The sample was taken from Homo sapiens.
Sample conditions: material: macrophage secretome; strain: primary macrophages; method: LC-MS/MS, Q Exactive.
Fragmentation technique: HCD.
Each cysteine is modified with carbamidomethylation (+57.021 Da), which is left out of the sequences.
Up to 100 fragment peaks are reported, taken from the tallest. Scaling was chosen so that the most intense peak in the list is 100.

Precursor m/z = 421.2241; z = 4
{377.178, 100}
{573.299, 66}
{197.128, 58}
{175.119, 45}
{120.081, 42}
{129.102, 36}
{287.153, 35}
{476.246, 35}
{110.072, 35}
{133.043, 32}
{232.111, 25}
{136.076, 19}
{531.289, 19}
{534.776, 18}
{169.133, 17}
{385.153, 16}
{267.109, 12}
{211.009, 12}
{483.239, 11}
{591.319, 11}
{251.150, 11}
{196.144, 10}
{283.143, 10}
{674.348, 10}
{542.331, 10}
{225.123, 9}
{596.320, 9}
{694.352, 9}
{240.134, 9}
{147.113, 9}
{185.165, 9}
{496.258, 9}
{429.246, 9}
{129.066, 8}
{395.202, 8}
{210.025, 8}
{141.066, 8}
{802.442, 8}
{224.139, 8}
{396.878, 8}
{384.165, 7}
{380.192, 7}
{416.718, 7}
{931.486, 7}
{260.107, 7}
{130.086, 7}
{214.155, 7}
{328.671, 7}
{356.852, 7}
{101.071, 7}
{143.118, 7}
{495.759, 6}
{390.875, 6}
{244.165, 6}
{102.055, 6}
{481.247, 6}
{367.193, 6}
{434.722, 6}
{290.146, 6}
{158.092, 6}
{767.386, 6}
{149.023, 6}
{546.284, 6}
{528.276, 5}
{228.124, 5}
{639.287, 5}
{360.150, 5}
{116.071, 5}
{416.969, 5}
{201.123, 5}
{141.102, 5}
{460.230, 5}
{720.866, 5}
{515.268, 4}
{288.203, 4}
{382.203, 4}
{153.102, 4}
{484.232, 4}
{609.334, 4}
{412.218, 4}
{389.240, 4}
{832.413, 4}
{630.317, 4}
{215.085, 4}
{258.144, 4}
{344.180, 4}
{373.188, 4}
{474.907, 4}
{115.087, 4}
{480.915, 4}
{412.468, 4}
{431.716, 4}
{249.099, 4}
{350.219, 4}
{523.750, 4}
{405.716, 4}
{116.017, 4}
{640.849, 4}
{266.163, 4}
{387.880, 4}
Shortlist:
* QLCVLHEKTPVSDR, confident
Mods: only the fixed ones | Elemental formula: C71H120N22O23S | Calculated mass: 1680.8617 Da | Explained intensity: 65% | Species: Homo sapiens | Residues whose order the peaks leave open: Q1-L2
Fragment matches: 101.071 [a1+], 102.055 [Imm-E], 110.072 [Imm-H], 133.043 [Imm-C(cam)], 158.092 [y1-NH3+], 169.133 [internal PV-CO], 175.119 [y1+], 197.128 [internal PV], 214.155 [a2+], 224.139 [b2-H2O+], 225.123 [b2-NH3+], 232.111 [internal CV-CO], 240.134 [internal EK-H2O], 249.099 [internal HE-H2O], 251.150 [internal LH], 258.144 [internal EK], 260.107 [internal CV], 267.109 [internal HE], 287.153 [y5++], 290.146 [y2+], 328.671 [y6-H2O++], 350.219 [internal VLH], 356.852 [y9+++], 360.150 [y3-NH3+], 367.193 [b6-H2O++], 373.188 [internal LCV], 377.178 [y3+], 380.192 [internal LHE], 385.153 [b3-NH3+], 395.202 [internal HEK], 416.718 [precursor-H2O++++], 416.969 [precursor-NH3++++], 431.716 [b7-H2O++], 476.246 [y4+], 480.915 [y12+++], 481.247 [y12+++ isotope], 483.239 [b4-H2O+], 495.759 [b8-H2O++], 496.258 [b8-NH3++], 534.776 [y9++], 546.284 [b9-H2O++], 573.299 [y5+], 591.319 [y10++], 596.320 [b5-H2O+], 640.849 [y11++], 674.348 [y6+], 720.866 [y12++], 802.442 [y7+], 931.486 [y8+]